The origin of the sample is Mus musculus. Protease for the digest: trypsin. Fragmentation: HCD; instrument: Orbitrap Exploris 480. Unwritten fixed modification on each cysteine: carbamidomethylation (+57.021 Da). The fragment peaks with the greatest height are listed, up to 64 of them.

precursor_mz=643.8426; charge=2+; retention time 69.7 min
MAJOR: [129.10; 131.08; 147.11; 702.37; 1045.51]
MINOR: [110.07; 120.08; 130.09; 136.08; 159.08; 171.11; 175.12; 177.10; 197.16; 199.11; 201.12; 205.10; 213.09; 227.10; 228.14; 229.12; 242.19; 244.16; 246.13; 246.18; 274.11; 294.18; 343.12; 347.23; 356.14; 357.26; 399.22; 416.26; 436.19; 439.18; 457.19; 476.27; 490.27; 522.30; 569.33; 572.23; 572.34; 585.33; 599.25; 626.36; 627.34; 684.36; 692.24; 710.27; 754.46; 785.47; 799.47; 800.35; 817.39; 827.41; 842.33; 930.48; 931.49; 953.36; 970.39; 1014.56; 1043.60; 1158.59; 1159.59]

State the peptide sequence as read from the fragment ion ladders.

The neutral mass calculated from the precursor m/z 643.8426 and charge 2+ is 1285.671 Da.

In the y series, reading runs from the C-terminus and begins at water plus a proton (19.018):
y1 147.11: +128.09 = K
y2 246.18: +99.07 = V
y3 347.23: +101.05 = T
y4 476.27: +129.04 = E
y6 702.37: +226.10 = possibly E + P (order not shown)
y7 817.39: +115.02 = D
y8 930.48: +113.09 = L/I
y9 1045.51: +115.03 = D
y10 1158.59: +113.08 = L/I
Step from the last y ion to MH+: 128.09 = K

Here is the b series, read from the N-terminus and starting from a proton (1.007):
b2 242.19: +241.18 = possibly K + L/I (order not shown)
b ion 585.33: +343.14 = a stretch of undetermined residues

Combined: KLDLD<gap 226.10>ETVK. These steps give only the mass of each gap. Leu and Ile weigh the same, so both are written L.

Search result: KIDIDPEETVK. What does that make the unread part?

226.10 Da is PE, whose residues add up to 226.095.
Whole peptide: calculated 1285.677 Da, measured 1285.671.

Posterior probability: 0.99
Annotated peaks: y1-18 at 129.10, y1-17 at 130.09, y1 at 147.11, b2 at 242.19, y2 at 246.18, y3 at 347.23, int PEE at 356.14, y4 at 476.27, b5 at 585.33, y6-18 at 684.36, y6 at 702.37, y7 at 817.39, y8 at 930.48, y9 at 1045.51, y10 at 1158.59, y10 isotope at 1159.59